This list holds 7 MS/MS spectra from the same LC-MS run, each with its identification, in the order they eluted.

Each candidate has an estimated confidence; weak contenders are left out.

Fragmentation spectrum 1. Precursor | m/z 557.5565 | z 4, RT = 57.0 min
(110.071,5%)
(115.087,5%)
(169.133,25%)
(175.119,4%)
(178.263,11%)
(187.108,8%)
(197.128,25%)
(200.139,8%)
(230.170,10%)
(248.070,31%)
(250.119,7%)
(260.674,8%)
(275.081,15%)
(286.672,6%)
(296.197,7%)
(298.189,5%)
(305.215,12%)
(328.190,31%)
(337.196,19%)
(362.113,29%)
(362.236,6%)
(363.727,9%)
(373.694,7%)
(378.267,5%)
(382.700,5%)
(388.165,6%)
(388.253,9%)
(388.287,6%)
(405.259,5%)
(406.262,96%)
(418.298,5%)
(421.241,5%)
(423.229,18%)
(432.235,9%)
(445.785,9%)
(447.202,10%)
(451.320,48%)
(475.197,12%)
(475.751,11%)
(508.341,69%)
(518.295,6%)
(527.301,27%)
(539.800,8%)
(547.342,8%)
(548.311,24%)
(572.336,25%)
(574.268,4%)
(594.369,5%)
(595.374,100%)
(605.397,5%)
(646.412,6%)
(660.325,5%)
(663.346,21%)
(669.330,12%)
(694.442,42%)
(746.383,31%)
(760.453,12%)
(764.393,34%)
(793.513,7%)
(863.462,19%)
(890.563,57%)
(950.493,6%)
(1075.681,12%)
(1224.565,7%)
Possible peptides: {"(tmtpro)-TPC(cam)TVSC(cam)NIPVVSGK(tmtpro)": "very strong, 99%"}
Modifications: a TMTpro tag on the N-terminus, carbamidomethylation on C3, carbamidomethylation on C7 and a TMTpro tag on K15 | Calculated mass: 2226.1998 Da | Bond coverage: 12 of 14 | Precursor neutral mass: 2226.197 Da | Stretches of unproven order: P2-C3, C7-N8
Explained peaks: 169.133 [int(PV-CO)] | 187.108 [int(VS)] | 197.128 [int(PV)] | 248.070 [int(SC(cam))] | 275.081 [int(C(cam)N)] | 296.197 [int(PVV)] | 298.189 [y3^2] | 305.215 [whole tag] | 362.113 [int(SC(cam)N)] | 378.267 [a1] | 388.165 [int(C(cam)NI)] | 388.253 [y5-H2O^2] | 406.262 [b1] | 445.785 [y6^2] | 451.320 [y1] | 475.197 [int(SC(cam)NI)] | 508.341 [y2] | 595.374 [y3] | 663.346 [b3] | 694.442 [y4] | 746.383 [b4-H2O] | 764.393 [b4] | 793.513 [y5] | 863.462 [b5] | 890.563 [y6] | 950.493 [b6] | 1224.565 [b8]

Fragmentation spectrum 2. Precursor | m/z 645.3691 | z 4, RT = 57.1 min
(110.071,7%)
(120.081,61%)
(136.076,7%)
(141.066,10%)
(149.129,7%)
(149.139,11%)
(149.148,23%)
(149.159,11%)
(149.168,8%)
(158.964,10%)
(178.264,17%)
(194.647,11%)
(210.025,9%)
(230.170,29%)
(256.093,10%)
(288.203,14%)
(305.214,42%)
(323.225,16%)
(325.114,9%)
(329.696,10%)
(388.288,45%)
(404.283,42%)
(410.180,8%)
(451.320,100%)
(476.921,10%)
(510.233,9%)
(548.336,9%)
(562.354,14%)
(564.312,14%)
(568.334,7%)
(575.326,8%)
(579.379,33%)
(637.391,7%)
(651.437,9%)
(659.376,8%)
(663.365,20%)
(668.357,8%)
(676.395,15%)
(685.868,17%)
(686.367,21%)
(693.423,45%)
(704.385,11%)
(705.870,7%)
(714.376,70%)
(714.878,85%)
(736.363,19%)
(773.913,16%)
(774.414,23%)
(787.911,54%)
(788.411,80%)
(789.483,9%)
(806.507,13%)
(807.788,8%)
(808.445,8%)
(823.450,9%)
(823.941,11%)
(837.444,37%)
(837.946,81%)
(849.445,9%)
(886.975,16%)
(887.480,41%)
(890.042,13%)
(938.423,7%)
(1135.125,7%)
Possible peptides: {"(tmtpro)-VC(cam)GDSDK(tmtpro)GFVVINQK(tmtpro)": "very strong, 99%"}
Modifications: a TMTpro tag on the N-terminus, carbamidomethylation on C2, a TMTpro tag on K7 and a TMTpro tag on K15 | Calculated mass: 2577.4406 Da | Bond coverage: 12 of 14 | Precursor neutral mass: 2577.447 Da | Stretches of unproven order: G3-D4, S5-D6
Explained peaks: 120.081 [Imm-F] | 305.214 [whole tag] | 404.283 [b1] | 451.320 [y1] | 548.336 [int(DK(tmtpro))] | 562.354 [y2-NH3] | 564.312 [b2] | 579.379 [y2] | 676.395 [y3-NH3] | 685.868 [b7^2] | 686.367 [b7^2 M+1] | 693.423 [y3] | 705.870 [b8-NH3^2] | 714.376 [b8^2] | 714.878 [b8^2 M+1] | 736.363 [b4] | 787.911 [b9^2] | 788.411 [b9^2 M+1] | 789.483 [y4-NH3] | 806.507 [y4] | 837.444 [b10^2] | 886.975 [b11^2] | 938.423 [b6]

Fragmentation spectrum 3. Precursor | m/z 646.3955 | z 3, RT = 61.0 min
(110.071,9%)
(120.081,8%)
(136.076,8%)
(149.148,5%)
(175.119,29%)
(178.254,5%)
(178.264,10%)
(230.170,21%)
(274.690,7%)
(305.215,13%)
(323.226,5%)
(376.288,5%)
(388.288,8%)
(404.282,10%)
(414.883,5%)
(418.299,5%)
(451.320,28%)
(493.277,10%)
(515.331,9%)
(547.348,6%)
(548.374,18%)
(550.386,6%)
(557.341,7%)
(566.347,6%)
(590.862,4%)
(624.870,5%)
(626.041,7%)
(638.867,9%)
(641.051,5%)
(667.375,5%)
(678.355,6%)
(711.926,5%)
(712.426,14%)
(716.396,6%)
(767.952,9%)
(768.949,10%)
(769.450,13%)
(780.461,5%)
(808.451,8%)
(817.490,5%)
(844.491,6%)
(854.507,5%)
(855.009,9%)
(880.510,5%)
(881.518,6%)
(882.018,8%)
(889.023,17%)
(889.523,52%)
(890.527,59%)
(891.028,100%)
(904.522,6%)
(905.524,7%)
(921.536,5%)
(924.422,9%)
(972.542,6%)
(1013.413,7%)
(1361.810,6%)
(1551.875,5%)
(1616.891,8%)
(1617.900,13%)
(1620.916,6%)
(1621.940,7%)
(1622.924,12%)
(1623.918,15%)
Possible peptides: {"(tmtpro)-VK(tmtpro)EQSLENLIR": "strong, 90%"}
Modifications: a TMTpro tag on the N-terminus and a TMTpro tag on K2 | Calculated mass: 1936.1603 Da | Bond coverage: 7 of 10 | Precursor neutral mass: 1936.165 Da | Stretches of unproven order: K2-E3, L6-E7
Explained peaks: 175.119 [y1] | 305.215 [whole tag] | 376.288 [a1] | 404.282 [b1] | 515.331 [y4] | 547.348 [b4^2] | 590.862 [b5^2] | 711.926 [b7^2] | 768.949 [b8^2] | 769.450 [b8^2 M+1] | 844.491 [y7] | 972.542 [y8]

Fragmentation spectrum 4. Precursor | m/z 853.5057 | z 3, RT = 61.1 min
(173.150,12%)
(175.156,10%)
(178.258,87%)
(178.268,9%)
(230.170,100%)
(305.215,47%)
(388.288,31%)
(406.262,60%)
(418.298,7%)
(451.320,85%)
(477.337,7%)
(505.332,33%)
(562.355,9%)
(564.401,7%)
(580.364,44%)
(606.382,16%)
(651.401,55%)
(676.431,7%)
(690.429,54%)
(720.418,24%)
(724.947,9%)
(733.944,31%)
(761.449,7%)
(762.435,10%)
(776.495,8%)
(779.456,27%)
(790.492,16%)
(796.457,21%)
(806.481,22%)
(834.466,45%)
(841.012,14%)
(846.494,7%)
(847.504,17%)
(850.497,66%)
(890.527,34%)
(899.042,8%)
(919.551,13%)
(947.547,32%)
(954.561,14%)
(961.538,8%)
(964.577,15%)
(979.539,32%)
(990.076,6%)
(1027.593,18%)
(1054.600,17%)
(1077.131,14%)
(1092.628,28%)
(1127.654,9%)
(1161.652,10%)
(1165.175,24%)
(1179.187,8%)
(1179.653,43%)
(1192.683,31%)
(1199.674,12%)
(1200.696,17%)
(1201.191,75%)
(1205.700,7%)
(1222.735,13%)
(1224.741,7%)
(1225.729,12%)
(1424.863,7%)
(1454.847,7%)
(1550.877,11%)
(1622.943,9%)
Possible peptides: {"(tmtpro)-TVTNNLK(tmtpro)SLEAQAEK(tmtpro)": "very strong, 99%"}
Modifications: a TMTpro tag on the N-terminus, a TMTpro tag on K7 and a TMTpro tag on K15 | Calculated mass: 2557.4897 Da | Bond coverage: 14 of 14 | Precursor neutral mass: 2557.495 Da | Stretches of unproven order: none
Explained peaks: 305.215 [whole tag] | 406.262 [b1] | 451.320 [y1] | 477.337 [a2] | 505.332 [b2] | 562.355 [y2-H2O] | 580.364 [y2] | 606.382 [b3] | 651.401 [y3] | 690.429 [b7^2] | 720.418 [b4] | 724.947 [b8-H2O^2] | 733.944 [b8^2] | 761.449 [y4-H2O] | 762.435 [y4-NH3] | 779.456 [y4] | 790.492 [b9^2] | 806.481 [y9^2] | 834.466 [b5] | 846.494 [b10-NH3^2] | 847.504 [precursor-H2O^3] | 850.497 [y5] | 890.527 [b11^2] | 919.551 [a6] | 947.547 [b6] | 954.561 [b12^2] | 961.538 [y6-H2O] | 979.539 [y6] | 990.076 [b13^2] | 1027.593 [y13^2] | 1054.600 [b14^2] | 1077.131 [y14^2] | 1092.628 [y7] | 1161.652 [y8-H2O] | 1179.653 [y8]

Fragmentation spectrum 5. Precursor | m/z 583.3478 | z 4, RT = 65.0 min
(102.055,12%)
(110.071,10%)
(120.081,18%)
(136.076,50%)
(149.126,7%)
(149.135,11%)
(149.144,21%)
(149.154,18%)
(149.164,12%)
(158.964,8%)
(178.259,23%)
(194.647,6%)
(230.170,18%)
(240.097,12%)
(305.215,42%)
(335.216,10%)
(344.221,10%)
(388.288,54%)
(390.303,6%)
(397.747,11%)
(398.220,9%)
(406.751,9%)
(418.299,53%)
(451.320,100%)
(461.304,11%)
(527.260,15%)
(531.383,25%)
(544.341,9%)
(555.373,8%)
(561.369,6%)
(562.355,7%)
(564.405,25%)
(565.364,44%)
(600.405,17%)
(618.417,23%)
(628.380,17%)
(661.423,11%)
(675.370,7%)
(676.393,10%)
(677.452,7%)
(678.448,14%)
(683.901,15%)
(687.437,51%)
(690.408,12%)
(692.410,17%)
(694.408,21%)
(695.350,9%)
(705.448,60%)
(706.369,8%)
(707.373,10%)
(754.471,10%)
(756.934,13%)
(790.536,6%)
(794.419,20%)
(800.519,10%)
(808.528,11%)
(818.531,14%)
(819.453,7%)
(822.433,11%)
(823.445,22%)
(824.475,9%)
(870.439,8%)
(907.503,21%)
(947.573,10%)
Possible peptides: {"(tmtpro)-IISSIEQK(tmtpro)EENK(tmtpro)": "very strong, 99%"}
Modifications: a TMTpro tag on the N-terminus, a TMTpro tag on K8 and a TMTpro tag on K12 | Calculated mass: 2329.3675 Da | Bond coverage: 11 of 11 | Precursor neutral mass: 2329.362 Da | Stretches of unproven order: none
Explained peaks: 102.055 [Imm-E] | 305.215 [whole tag] | 390.303 [a1] | 418.299 [b1] | 451.320 [y1] | 531.383 [b2] | 544.341 [int(K(tmtpro)E-H2O)] | 561.369 [int(QK(tmtpro))] | 562.355 [int(K(tmtpro)E)] | 565.364 [y2] | 600.405 [b3-H2O] | 618.417 [b3] | 628.380 [y5^2] | 676.393 [y3-H2O] | 677.452 [a4] | 683.901 [y6-NH3^2] | 687.437 [b4-H2O] | 690.408 [int(EQK(tmtpro))] | 692.410 [y6^2] | 694.408 [y3] | 705.448 [b4] | 754.471 [b8^2] | 756.934 [y7^2] | 790.536 [a5] | 800.519 [b5-H2O] | 818.531 [b5] | 819.453 [int(EQK(tmtpro)E)] | 823.445 [y4] | 947.573 [b6]

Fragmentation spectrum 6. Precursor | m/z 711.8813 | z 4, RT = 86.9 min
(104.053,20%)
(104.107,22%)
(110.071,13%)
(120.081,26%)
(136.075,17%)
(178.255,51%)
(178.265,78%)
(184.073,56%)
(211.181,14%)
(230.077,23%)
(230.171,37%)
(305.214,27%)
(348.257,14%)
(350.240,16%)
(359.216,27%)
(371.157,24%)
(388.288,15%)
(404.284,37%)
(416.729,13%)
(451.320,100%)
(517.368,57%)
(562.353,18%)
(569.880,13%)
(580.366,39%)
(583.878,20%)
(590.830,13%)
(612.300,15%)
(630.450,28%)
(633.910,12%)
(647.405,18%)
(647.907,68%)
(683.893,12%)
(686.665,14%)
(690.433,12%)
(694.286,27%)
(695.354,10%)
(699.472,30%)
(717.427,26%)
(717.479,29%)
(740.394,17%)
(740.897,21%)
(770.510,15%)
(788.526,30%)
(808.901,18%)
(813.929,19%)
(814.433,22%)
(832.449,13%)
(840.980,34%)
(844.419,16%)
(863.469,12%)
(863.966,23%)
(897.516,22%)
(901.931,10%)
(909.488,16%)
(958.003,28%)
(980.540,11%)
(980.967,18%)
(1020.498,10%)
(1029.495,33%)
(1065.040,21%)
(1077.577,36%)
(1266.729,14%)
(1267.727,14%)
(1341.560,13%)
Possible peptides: {"(tmtpro)-VIISAPSADAPM(ox)FVM(ox)GVNQEK(tmtpro)": "strong, 90%"}
Modifications: a TMTpro tag on the N-terminus, oxidation on M12, oxidation on M15 and a TMTpro tag on K21 | Calculated mass: 2843.5058 Da | Bond coverage: 7 of 20 | Precursor neutral mass: 2843.496 Da | Stretches of unproven order: P6-Q19
Explained peaks: 104.053 [Imm-M] | 120.081 [Imm-F] | 305.214 [whole tag] | 371.157 [int(PSAD)] | 404.284 [b1] | 451.320 [y1] | 517.368 [b2] | 562.353 [y2-H2O] | 580.366 [y2] | 630.450 [b3] | 699.472 [b4-H2O] | 717.479 [b4] | 770.510 [b5-H2O] | 788.526 [b5] | 1020.498 [y16-NH3^2]

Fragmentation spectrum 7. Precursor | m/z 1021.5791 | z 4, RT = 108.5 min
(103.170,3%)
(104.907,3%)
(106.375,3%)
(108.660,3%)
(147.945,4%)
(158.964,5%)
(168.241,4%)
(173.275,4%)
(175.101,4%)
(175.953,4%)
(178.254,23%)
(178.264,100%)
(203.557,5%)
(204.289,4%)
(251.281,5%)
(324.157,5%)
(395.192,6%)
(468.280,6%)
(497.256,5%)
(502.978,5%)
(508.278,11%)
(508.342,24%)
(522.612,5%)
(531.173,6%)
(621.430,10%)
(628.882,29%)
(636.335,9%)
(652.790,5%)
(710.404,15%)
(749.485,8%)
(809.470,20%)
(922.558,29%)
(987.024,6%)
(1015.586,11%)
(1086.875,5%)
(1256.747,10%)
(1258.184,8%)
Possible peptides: {"(tmtpro)-YLEVIPFSDIK(tmtpro)DEAGNNVLTPPEAIQLGK(tmtpro)": "strong, 90%"}
Modifications: a TMTpro tag on the N-terminus, a TMTpro tag on K11 and a TMTpro tag on K29 | Calculated mass: 4082.2761 Da | Bond coverage: 8 of 28 | Precursor neutral mass: 4082.287 Da | Stretches of unproven order: L2-E3, P6-T20, P21-I25, G28-K29
Explained peaks: 324.157 [int(PPE)] | 395.192 [int(PPEA)] | 468.280 [b1] | 508.278 [int(PPEAI)] | 508.342 [y2] | 621.430 [y3] | 628.882 [y9^2] | 636.335 [int(PPEAIQ)] | 710.404 [b3] | 749.485 [y4] | 809.470 [b4] | 922.558 [b5] | 1256.747 [y9]

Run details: The sample material stems from Mus musculus. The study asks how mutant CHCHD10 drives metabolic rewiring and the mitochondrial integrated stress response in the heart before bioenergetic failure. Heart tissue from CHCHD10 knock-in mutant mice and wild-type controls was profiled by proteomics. Conditions of this sample: material: heart. Digestion: trypsin. Mass spectrometer Orbitrap Fusion Lumos, fragmentation HCD.